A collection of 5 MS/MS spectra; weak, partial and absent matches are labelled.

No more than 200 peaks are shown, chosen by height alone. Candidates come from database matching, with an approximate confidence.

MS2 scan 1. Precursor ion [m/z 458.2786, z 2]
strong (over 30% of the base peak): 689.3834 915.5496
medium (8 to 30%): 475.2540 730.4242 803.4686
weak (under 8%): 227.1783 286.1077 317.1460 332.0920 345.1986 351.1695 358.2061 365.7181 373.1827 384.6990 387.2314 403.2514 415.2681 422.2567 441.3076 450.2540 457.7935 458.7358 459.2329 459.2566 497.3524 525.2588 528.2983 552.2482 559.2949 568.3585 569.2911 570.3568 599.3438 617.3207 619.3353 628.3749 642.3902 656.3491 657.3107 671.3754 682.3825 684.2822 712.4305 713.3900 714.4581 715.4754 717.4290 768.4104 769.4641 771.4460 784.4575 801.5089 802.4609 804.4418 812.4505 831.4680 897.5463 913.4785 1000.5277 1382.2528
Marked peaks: y6 = 689.3834, y5 = 475.2540, y6^2 = 345.1986, y7 = 802.4609, y7-H2O = 784.4575, y6-H2O = 671.3754, b3 = 441.3076, b6 = 712.4305, b4 = 570.3568, b2 = 227.1783, b7 = 769.4641
Best match: LIK(hib)EAAGK, probability 90%
Matched intensity: 38%

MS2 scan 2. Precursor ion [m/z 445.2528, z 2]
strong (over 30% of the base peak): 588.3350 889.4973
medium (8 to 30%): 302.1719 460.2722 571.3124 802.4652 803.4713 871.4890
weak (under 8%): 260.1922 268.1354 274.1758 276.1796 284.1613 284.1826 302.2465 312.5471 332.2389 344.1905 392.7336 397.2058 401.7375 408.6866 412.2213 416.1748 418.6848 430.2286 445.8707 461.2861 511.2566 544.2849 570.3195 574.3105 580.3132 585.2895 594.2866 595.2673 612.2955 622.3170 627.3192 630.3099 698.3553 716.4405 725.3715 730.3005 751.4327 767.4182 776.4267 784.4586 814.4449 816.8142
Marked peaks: y5 = 588.3350, precursor = 889.4973, y6 = 802.4652, y6 13C = 803.4713, b2 = 302.1719, y5-NH3 = 571.3124, y4 = 460.2722, b5 = 630.3099, b6-H2O = 725.3715, b3 = 430.2286, y6^2 = 401.7375, y5-H2O = 570.3195, b2-H2O = 284.1613, b5-H2O = 612.2955, a2 = 274.1758, y6-H2O^2 = 392.7336, y2 = 260.1922, b3-H2O = 412.2213, y6-H2O = 784.4586
Best match: SK(hib)QEALK, probability 90%
Matched intensity: 76%

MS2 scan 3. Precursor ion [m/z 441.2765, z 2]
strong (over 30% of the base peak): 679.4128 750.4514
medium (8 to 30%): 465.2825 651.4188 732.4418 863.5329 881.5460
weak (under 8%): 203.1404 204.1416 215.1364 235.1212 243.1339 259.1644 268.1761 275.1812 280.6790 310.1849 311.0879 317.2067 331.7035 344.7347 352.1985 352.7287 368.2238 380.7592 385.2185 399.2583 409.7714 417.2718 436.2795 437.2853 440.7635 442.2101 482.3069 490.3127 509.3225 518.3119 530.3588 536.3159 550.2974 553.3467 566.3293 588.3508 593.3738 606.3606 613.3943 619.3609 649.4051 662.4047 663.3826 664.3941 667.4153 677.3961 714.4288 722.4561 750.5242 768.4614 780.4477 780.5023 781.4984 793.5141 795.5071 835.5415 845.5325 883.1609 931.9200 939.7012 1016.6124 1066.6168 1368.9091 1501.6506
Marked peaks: b6 = 750.4514, b5 = 679.4128, precursor = 881.5460, b6-H2O = 732.4418, b4 = 465.2825, a5 = 651.4188, b3 = 352.1985, a6 = 722.4561, y5 = 667.4153, internal HIK(hib)A = 536.3159, y3-H2O = 399.2583, y3 = 417.2718, a4 = 437.2853, y2 = 203.1404, y4 = 530.3588, y6 = 780.5023, b2 = 215.1364
Best match: TLHIK(hib)AL, probability 90%
Matched intensity: 77%

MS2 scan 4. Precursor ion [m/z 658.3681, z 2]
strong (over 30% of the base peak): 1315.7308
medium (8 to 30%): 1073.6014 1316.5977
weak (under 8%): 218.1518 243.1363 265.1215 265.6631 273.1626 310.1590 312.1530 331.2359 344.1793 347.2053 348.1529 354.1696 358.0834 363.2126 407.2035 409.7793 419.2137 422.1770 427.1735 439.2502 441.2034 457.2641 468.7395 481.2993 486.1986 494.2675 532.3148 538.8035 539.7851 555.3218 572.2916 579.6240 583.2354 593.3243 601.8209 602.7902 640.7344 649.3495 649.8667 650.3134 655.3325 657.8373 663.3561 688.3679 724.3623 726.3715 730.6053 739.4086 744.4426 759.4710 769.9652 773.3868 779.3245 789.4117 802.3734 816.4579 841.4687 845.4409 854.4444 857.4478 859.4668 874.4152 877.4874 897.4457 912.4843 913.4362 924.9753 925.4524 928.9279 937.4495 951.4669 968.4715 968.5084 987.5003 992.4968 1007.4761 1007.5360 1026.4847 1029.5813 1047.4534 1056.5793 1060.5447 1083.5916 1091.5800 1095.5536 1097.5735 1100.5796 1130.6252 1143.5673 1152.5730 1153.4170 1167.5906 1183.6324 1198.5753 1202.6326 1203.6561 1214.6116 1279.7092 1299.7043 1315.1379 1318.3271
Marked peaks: precursor = 1315.7308, y8 = 1073.6014, y7 = 859.4668, y9^2 = 601.8209, b3 = 457.2641, y9 = 1202.6326, y6 = 744.4426, b4 = 572.2916, precursor-H2O^2 = 649.3495, b3-H2O = 439.2502, b2 = 243.1363, b7-NH3 = 968.4715, y7-H2O = 841.4687, y8-NH3 = 1056.5793, y3 = 331.2359, y2 = 218.1518, b9-NH3 = 1152.5730
Best match: LEK(hib)DNWLLAK, probability 40%

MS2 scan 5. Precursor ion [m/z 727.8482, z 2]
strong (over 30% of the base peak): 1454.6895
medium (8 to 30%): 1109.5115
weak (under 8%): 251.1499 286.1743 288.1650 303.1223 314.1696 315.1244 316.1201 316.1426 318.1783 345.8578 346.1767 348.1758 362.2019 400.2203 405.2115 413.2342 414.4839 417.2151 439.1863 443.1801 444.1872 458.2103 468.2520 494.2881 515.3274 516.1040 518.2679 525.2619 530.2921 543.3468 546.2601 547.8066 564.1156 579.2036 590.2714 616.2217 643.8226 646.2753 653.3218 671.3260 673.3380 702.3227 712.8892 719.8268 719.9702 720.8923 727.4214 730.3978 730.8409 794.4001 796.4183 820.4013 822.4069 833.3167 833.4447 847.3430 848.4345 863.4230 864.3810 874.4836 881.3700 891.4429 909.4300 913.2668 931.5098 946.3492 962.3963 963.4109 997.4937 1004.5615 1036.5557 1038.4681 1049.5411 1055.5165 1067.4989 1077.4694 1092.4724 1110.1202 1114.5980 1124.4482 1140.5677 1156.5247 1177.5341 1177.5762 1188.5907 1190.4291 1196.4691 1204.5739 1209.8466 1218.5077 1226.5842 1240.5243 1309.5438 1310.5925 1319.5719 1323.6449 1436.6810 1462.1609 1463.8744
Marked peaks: y10 = 1109.5115, y8 = 909.4300, y9 = 1038.4681, y11 = 1323.6449, b3 = 417.2151, a2 = 318.1783, b2 = 346.1767, b4 = 546.2601, b7 = 847.3430, b9 = 1124.4482, y4 = 494.2881, y11-H2O^2 = 653.3218, b11-NH3^2 = 646.2753, y10-NH3 = 1092.4724, y7 = 794.4001
Best match: MK(hib)AEDGENYAIK, probability 40%

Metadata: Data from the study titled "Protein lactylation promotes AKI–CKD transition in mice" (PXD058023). Species sampled: Mus musculus. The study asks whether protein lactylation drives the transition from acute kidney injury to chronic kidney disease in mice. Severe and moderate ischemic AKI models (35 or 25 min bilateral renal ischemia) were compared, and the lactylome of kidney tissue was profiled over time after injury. Digestion of the proteins employed trypsin. The instrument in this experiment was timsTOF Pro. The peak lists were processed by MaxQuant, which moves fragments of known charge to their 1+ m/z.